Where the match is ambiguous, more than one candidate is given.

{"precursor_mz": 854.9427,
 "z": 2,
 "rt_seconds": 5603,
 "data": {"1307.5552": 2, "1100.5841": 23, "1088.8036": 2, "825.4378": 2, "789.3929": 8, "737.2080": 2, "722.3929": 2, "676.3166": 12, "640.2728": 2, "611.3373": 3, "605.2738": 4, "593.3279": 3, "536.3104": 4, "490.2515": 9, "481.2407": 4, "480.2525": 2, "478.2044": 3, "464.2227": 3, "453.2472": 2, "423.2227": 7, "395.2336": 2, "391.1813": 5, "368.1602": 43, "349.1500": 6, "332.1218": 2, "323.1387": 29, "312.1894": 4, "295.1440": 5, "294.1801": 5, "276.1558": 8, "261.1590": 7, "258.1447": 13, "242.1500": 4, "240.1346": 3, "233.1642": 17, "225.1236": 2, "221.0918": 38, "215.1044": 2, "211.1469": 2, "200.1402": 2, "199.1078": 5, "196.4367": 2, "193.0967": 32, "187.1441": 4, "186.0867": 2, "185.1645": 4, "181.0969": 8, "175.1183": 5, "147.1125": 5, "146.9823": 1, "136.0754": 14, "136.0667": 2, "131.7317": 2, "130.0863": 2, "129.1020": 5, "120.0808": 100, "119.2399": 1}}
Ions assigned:
147.11  y1 +K
276.16  y2 +E
391.18  y3 +D
490.25  y4 +V
605.27  y5 +D
676.32  y6 +A
789.39  y7 +I
1100.58  y10 +PTI
221.09  b2 +GY
368.16  b3 +F
481.24  b4 +I
129.10  y1-H2O
130.09  y1-NH3
258.14  y2-H2O
193.10  a2
453.25  a4
181.10  int(PT-H2O)
199.11  int(PT)
215.10  int(DV)
233.16  int(FI-CO)
242.15  int(IQ)
261.16  int(FI)
294.18  int(PTI-H2O)
312.19  int(PTI)
611.34  int(PTIIAD)
120.08  immonium F
136.08  immonium Y
Peptide call: GYFIQPTIIADVDEK (0.99)
Precursor error: -0.6 ppm | Backbone bonds with an ion: 11 of 14 | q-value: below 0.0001 | Measured neutral mass: 1707.871 Da

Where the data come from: The origin of the sample is Priestia megaterium NBRC 15308 = ATCC 14581. Experimental condition: strain: NBRC 15308 (ATCC 14581). The digest was prepared with trypsin. MS instrument: Q Exactive.